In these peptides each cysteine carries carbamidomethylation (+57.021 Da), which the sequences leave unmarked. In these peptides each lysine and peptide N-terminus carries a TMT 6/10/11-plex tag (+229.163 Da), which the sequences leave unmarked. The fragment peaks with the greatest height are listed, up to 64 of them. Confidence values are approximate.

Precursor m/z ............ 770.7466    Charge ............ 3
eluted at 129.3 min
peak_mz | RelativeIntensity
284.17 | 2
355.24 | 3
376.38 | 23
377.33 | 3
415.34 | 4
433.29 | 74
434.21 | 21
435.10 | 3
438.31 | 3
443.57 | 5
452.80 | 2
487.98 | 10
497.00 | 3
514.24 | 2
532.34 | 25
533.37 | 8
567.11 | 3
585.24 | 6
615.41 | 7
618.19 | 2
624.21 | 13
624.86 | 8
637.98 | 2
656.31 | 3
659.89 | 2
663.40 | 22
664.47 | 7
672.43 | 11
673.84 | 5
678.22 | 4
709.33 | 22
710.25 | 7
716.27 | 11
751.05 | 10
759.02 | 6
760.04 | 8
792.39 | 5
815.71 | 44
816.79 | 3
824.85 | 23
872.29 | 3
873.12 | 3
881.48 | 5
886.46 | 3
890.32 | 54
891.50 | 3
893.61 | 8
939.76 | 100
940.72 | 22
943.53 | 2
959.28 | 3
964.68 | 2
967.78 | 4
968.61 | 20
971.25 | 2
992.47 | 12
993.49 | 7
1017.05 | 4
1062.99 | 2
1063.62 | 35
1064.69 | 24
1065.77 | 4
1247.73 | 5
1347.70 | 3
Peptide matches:
1. TWTTTTAAPWATEMVGK (confidence 0.99)
Modifications: only the fixed ones
Formula: C99[13C]8H166N22[15N]2O30S
Theoretical neutral mass: 2309.2131 Da
Intensity explained: 75%
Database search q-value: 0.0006
Protein: Uncharacterized protein (PAPYR_289, A0ABQ8UVY1)
Residues: 741-757
Species: Paratrimastix pyriformis
Neutral mass: 2309.218 Da
Order taken from the database: T1-A7, P9-W10
Peak assignments:
y1	376.38
y1 isotope	377.33
y2-H2O	415.34
y2	433.29
y2 isotope	434.21
y3	532.34
y3 isotope	533.37
y9++	624.21
y10++	659.89
y4	663.40
y4 isotope	664.47
b10++	673.84
b11++	709.33
b12-H2O++	751.05
b12++	760.04
y5	792.39
b13-H2O++	815.71
b13++	824.85
b14++	890.32
y6	893.61
b15++	939.76
b7	992.47
b7 isotope	993.49
b8	1063.62
b8 isotope	1064.69
y9	1247.73

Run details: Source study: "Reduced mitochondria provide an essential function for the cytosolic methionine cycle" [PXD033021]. organism=Paratrimastix pyriformis. Sample details: material: cells; tmt channels: differential centrifugation subcellular fractions (LOPIT). Digestion: trypsin. Setup: Orbitrap Fusion, CID. Fragment masses are of low resolution, good to about 0.5 m/z.